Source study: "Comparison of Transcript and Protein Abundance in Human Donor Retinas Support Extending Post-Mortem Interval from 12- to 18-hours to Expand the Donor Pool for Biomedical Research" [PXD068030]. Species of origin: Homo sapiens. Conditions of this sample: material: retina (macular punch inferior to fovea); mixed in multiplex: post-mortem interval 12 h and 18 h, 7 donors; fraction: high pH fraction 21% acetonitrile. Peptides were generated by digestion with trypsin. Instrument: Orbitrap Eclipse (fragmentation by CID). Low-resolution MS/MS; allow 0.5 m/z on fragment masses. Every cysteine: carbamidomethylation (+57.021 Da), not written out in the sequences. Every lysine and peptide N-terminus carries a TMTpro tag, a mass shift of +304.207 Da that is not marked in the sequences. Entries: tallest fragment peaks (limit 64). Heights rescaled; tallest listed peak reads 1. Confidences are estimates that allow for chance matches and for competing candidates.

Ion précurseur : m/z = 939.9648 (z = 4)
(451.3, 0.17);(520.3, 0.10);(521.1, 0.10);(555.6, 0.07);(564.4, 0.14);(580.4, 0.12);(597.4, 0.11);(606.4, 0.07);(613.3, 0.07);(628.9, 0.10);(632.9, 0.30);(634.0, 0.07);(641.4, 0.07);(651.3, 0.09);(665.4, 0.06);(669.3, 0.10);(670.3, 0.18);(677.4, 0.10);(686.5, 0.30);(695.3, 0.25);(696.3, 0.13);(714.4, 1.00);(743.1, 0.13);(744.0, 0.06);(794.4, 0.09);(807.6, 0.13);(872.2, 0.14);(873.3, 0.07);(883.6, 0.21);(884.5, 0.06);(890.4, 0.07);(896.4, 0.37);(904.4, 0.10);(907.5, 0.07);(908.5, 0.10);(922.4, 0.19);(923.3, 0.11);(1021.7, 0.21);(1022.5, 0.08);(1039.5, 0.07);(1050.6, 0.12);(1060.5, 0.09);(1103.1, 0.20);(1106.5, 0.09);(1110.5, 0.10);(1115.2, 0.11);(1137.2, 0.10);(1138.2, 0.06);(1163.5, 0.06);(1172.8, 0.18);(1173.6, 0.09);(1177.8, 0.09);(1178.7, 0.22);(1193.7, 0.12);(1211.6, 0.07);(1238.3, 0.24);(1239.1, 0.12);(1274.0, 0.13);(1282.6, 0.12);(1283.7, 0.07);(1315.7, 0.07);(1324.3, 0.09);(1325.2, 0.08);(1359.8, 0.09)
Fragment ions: 451.3 -> y1, 580.4 -> y2, 695.3 -> y3, 564.4 -> y4²⁺, 628.9 -> y5²⁺, 686.5 -> y6²⁺, 743.1 -> y7²⁺, 807.6 -> y8²⁺, 1050.6 -> y12²⁺, 1115.2 -> y13²⁺, 1172.8 -> y14²⁺, 1238.3 -> y15²⁺, 1274.0 -> y16²⁺, 1324.3 -> y17²⁺, 1359.8 -> y18²⁺, 665.4 -> b4, 794.4 -> b5, 908.5 -> b6, 1039.5 -> b7, 1110.5 -> b8, 1211.6 -> b9, 1282.6 -> b10, 1137.2 -> b18²⁺, 677.4 -> y3-H2O, 1163.5 -> y14-H2O²⁺, 890.4 -> b6-H2O, 1193.7 -> b19²⁺ or b9-H2O, 696.3 -> y3+i, 1283.7 -> b10+i
Likeliest peptide: GFGVENMATAMDEDLEEELDEKDEK, high
PTMs: only the fixed ones
Elemental formula: C141[13C]21H257N31[15N]6O59S2
Precursor mass error: +2.3 ppm
Explained intensity: 41%
Bonds covered: 18 of 24
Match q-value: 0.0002
Measured neutral mass: 3755.830 Da